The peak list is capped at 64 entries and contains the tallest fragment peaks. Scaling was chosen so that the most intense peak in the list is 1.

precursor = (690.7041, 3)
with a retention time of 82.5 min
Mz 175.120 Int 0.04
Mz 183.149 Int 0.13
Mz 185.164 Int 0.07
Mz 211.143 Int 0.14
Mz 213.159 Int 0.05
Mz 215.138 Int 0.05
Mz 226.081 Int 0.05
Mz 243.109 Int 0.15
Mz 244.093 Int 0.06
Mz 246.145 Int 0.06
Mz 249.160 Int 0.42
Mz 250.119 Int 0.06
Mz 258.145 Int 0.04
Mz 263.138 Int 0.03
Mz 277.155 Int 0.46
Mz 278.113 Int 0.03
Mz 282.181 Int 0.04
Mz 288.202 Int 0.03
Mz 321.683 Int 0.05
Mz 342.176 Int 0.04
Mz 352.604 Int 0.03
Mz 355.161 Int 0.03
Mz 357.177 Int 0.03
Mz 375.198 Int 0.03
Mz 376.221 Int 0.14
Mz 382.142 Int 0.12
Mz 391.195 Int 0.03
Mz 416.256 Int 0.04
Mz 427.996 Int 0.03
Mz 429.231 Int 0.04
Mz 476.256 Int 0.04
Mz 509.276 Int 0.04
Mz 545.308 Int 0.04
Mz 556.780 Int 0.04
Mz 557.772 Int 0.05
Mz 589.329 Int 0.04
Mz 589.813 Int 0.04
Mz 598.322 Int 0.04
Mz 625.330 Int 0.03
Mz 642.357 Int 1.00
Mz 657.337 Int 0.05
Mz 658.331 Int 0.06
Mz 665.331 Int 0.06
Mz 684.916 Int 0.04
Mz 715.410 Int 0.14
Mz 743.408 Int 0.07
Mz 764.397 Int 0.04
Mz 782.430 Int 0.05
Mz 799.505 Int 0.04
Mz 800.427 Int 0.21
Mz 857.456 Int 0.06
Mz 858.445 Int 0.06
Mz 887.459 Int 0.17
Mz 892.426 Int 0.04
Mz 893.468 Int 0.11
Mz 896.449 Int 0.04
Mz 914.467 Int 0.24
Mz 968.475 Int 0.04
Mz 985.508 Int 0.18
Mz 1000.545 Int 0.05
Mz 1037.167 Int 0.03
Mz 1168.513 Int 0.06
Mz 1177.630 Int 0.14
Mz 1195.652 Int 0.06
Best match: IYVVNQGTPLANGTPEQIR [confident]
Chemical formula: C91H148N26O29; Cleavages seen: 13 of 18; Source protein: High-affinity branched-chain amino acid transport ATP-binding protein LivG (livG, P0A9S8); Organism: Escherichia coli; Neutral mass: 2069.090 Da
Peak annotations: y1 = 175.120 | int(PL-CO) = 183.149 | int(PL) = 211.143 | int(NQ) = 243.109 | a2 = 249.160 | int(YV) = 263.138 | b2 = 277.155 | int(PLA) = 282.181 | y2 = 288.202 | y5^2 = 321.683 | int(VNQ) = 342.176 | int(PEQ) = 355.161 | b3 = 376.221 | y3 = 416.256 | y4 = 545.308 | b5 = 589.329 | y11-NH3^2 = 589.813 | y11^2 = 598.322 | y5-NH3 = 625.330 | y5 = 642.357 | y6 = 743.408 | y7-H2O = 782.430 | y7 = 800.427 | b8-H2O = 857.456 | b8-NH3 = 858.445 | y8-H2O = 896.449 | y8 = 914.467 | y9-NH3 = 968.475 | y9 = 985.508 | y11-H2O = 1177.630 | y11 = 1195.652

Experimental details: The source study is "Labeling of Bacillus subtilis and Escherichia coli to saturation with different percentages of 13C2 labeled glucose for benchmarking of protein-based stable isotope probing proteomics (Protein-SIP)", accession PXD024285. The study covers Escherichia coli and Bacillus subtilis subsp. subtilis 6051-HGW. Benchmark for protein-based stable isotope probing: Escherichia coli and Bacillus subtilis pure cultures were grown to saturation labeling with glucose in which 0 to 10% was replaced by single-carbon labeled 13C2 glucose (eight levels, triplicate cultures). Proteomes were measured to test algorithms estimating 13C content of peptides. Sample details: strain: K12; material: cells; medium: M9 minimal medium with glucose; treatment: glucose-2-13C labeling; dose: 0% 13C2 glucose (natural abundance). Proteins were proteolysed with trypsin. MS2 spectra: HCD, acquired on Q Exactive Plus.